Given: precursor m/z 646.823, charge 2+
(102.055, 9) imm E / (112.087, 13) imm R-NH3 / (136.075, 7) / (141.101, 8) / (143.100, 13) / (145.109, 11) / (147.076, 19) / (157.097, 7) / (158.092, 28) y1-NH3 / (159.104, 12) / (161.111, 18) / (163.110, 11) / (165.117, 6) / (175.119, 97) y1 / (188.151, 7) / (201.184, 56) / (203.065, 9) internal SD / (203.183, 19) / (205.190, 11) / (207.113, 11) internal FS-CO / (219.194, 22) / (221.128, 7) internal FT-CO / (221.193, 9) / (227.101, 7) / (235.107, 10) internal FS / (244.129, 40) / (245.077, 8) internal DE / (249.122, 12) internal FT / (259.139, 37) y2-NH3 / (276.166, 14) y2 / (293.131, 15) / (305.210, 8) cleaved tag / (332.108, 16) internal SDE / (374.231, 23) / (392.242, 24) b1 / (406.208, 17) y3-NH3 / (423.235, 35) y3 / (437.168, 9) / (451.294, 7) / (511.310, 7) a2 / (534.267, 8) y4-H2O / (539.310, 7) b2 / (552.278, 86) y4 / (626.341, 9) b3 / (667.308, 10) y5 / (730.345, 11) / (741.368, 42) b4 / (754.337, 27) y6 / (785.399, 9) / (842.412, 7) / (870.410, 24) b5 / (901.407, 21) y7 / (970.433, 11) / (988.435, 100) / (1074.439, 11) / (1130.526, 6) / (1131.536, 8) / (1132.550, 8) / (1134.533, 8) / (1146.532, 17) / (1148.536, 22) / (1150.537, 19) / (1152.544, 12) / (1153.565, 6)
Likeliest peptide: [+304.2054]-SFSDEFTR
Probability: 99%
Alternatives: none found
Elemental formula: C50[13C]7H85N14[15N]O19; Bonds covered: 7 of 7; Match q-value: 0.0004; Protein match: SSD domain-containing protein (PHATR_46867, B5Y414); Protein positions: 306-313; Residues the ladder does not order: none

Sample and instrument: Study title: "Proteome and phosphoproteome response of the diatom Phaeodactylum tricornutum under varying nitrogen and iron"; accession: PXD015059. Sample organism: Phaeodactylum tricornutum. Experimental condition: material: cells. The peptides result from digestion with trypsin. Data acquired on LTQ Orbitrap Velos.